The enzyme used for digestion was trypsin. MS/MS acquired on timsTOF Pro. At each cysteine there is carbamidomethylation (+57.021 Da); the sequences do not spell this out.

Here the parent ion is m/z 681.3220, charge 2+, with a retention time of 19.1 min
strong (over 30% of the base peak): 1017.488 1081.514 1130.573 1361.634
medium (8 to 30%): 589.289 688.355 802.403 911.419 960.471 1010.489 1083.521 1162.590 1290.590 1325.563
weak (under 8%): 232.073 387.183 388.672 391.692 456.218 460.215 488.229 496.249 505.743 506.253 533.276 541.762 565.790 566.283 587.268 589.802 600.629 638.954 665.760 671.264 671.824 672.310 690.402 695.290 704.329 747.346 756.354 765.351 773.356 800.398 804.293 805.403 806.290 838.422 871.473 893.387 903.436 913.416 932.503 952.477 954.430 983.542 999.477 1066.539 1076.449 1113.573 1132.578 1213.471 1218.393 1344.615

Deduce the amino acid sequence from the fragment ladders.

The precursor's neutral mass is 1360.629 Da, given m/z 681.3220 and charge 2+.

The y ions, taken from the C-terminus, build up from water plus a proton (19.018):
y(n) 589.289: +570.271 = an open gap
y(n) 688.355: +99.066 = V
y(n) 802.403: +114.048 = N
y(n) 903.436: +101.033 = T
y(n) 960.471: +57.035 = G
y(n) 1017.488: +57.017 = G
y(n) 1130.573: +113.085 = L/I
y(n) 1290.590: +160.017 = C(+57.02)
Step from the last y ion to MH+: 71.05 = A

Starting from a proton (1.007), the b series reads from the N-terminus:
b2 232.073: +231.066 = perhaps A + C(+57.02) (order unknown)
b(n) 773.356: +541.283 = an open gap
What is left from the last b ion to MH+ less water: 570.27 = an open gap

That gives ACLGGTNV[570.271]; these steps do not settle the rest. L = Leu or Ile.

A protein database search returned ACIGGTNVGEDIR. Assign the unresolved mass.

- GEDIR: calculated 570.276, observed 570.271
Peptide mass: 1360.641 Da (calculated).

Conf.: firm, 99%
Peak annotations: 589.289 -> y5, 688.355 -> y6 +V, 802.403 -> y7 +N, 903.436 -> y8 +T, 960.471 -> y9 +G, 1017.488 -> y10 +G, 1130.573 -> y11 +I, 565.790 -> y11++, 1290.590 -> y12 +C, 232.073 -> b2 +AC, 773.356 -> b8, 999.477 -> y10-H2O, 672.310 -> p-H2O++, 1361.634 -> p